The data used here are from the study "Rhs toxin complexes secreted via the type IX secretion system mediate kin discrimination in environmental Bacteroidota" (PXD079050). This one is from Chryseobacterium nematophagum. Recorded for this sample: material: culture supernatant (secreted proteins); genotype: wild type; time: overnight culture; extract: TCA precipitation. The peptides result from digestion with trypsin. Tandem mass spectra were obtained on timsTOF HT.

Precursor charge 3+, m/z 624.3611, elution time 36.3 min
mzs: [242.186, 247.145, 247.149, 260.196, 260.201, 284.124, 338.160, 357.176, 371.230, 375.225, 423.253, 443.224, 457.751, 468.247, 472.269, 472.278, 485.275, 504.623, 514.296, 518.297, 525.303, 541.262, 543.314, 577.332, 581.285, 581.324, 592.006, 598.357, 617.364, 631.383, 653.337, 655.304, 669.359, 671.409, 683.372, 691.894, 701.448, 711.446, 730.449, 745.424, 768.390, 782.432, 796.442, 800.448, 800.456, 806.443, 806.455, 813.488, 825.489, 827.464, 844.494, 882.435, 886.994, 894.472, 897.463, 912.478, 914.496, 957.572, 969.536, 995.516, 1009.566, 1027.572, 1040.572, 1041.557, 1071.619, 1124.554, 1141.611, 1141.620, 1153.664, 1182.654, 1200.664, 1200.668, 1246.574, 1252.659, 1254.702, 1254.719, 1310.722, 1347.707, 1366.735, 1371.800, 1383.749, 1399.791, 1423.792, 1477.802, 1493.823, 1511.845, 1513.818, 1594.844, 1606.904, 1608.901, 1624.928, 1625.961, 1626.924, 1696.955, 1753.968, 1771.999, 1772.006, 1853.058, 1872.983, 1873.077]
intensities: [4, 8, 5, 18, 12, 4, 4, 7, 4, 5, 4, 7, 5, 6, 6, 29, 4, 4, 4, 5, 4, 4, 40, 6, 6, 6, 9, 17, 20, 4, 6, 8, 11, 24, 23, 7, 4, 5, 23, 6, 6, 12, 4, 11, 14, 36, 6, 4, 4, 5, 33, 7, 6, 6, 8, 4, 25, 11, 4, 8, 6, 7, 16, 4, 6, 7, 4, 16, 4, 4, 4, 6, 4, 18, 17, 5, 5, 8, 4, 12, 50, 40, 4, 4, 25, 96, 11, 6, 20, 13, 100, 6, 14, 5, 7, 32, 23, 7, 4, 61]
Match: VFIKELNLNEKAPDIK, 99%
Mass error: +2.7 ppm; Cleavages seen: 14 of 15; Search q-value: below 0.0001; Order not fixed by the main ion series: I15-K16
Identified fragments:
mz,ion
1624.928,y14
1511.845,y13
1383.749,y12
1399.791,b12
543.314,y5
806.443,b14++
844.494,b7
1771.999,y15
472.278,y4
914.496,y8
1493.823,y13-H2O
671.409,y6
683.372,y12-H2O++
730.449,b6
1606.904,y14-H2O
617.364,b5
260.196,y2
1254.702,y11
1141.620,y10
1371.800,a12
957.572,b8
800.448,y7
247.145,b2
897.463,y8-NH3
443.224,int NEKA
1027.572,y9
691.894,b12-NH3++
357.176,int ELN
1071.619,b9
1594.844,b14-NH3
1009.566,y9-H2O
827.464,b7-NH3
518.297,int FIKE
375.225,y3
457.751,y8++
371.230,int IKE
525.303,y5-H2O
1366.735,y12-NH3
1200.664,b10
1182.654,b10-H2O
514.296,y9++
284.124,int APD
242.186,y2-H2O
485.275,int KELN
504.623,y13+++